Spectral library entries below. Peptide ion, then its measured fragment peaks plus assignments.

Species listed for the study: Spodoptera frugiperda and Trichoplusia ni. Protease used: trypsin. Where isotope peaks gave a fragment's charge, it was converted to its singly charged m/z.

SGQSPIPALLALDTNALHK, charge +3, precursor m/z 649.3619
mz:110.072 int:22 <immonium H>
mz:120.081 int:100
mz:129.102 int:13 <y1-H2O>
mz:136.076 int:19
mz:145.061 int:25 <b2>
mz:147.113 int:20 <y1>
mz:157.134 int:77
mz:162.087 int:14
mz:169.097 int:33
mz:176.107 int:35
mz:183.149 int:27
mz:185.092 int:14
mz:185.129 int:40
mz:199.071 int:11
mz:201.087 int:14
mz:221.128 int:37
mz:231.113 int:13
mz:233.165 int:16
mz:249.122 int:15
mz:266.161 int:12 <y2-H2O>
mz:273.119 int:20 <b3>
mz:282.181 int:41 <internal IPA>
mz:284.171 int:26 <y2>
mz:310.176 int:12
mz:360.149 int:12 <b4>
mz:395.262 int:12 <internal IPAL>
mz:466.305 int:11 <internal PALLA>
mz:570.291 int:28 <b6>
mz:683.385 int:18 <y6>
mz:688.899 int:12 <y13²⁺>
mz:798.411 int:26 <y7>
mz:800.454 int:15
mz:911.496 int:26 <y8>
mz:913.539 int:12
mz:982.530 int:41 <y9>
mz:1095.616 int:22 <y10>
mz:1113.618 int:18
mz:1233.622 int:12
mz:1323.639 int:20
mz:1376.786 int:22 <y13>
Estimated confidence: near certain

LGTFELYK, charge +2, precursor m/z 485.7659
mz:120.081 int:48 <immonium F>
mz:129.102 int:45 <y1-H2O>
mz:130.086 int:34 <y1-NH3>
mz:136.076 int:38 <immonium Y>
mz:143.118 int:32 <a2>
mz:147.113 int:63 <y1>
mz:171.113 int:49 <b2>
mz:173.128 int:11
mz:175.119 int:12
mz:187.108 int:27
mz:221.128 int:33 <internal TF-CO>
mz:231.113 int:10 <internal TF-H2O>
mz:243.134 int:12 <internal EL>
mz:249.123 int:29 <internal TF>
mz:249.160 int:13
mz:260.139 int:10
mz:272.160 int:10 <b3>
mz:277.119 int:55 <internal FE>
mz:288.135 int:35
mz:292.166 int:13 <y2-H2O>
mz:310.176 int:100 <y2>
mz:378.166 int:36 <internal TFE>
mz:390.203 int:23 <internal FEL>
mz:407.191 int:11
mz:417.176 int:27
mz:423.260 int:54 <y3>
mz:435.187 int:31 <internal GTFE>
mz:491.250 int:10 <internal TFEL>
mz:502.266 int:12
mz:520.276 int:11 <a5>
mz:530.260 int:36 <b5-H2O>
mz:534.292 int:15 <y4-H2O>
mz:548.271 int:12 <b5>
mz:552.303 int:37 <y4>
mz:693.322 int:18
mz:699.371 int:43 <y5>
mz:756.389 int:22
mz:800.417 int:28 <y6>
mz:839.429 int:89 <y7-H2O>
mz:857.439 int:83 <y7>
Estimated confidence: near certain

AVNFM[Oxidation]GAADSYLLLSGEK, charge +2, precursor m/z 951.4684
mz:110.072 int:40
mz:120.081 int:42 <immonium F>
mz:129.102 int:32 <y1-H2O>
mz:130.086 int:18 <y1-NH3>
mz:136.076 int:20 <immonium Y>
mz:143.118 int:40 <a2>
mz:147.113 int:38 <y1>
mz:157.134 int:29
mz:171.113 int:38 <b2>
mz:175.119 int:22
mz:180.102 int:18
mz:185.129 int:38
mz:197.129 int:16
mz:201.124 int:87 <internal LS>
mz:214.086 int:20
mz:214.155 int:17
mz:229.118 int:39
mz:234.124 int:27 <internal NF-CO>
mz:261.127 int:21
mz:262.118 int:19 <internal NF>
mz:285.156 int:54 <b3>
mz:298.213 int:23
mz:310.177 int:19
mz:333.178 int:16 <y3>
mz:357.177 int:100
mz:420.209 int:69 <y4>
mz:470.259 int:18
mz:533.294 int:48 <y5>
mz:542.332 int:29
mz:552.303 int:17
mz:643.382 int:24
mz:646.380 int:33 <y6>
mz:759.465 int:19 <y7>
mz:1009.561 int:23 <y9>
mz:1124.593 int:28 <y10>
mz:1195.624 int:37 <y11>
mz:1323.682 int:53 <y13>
mz:1330.573 int:18
mz:1468.625 int:15
mz:2217.050 int:21
Estimated confidence: near certain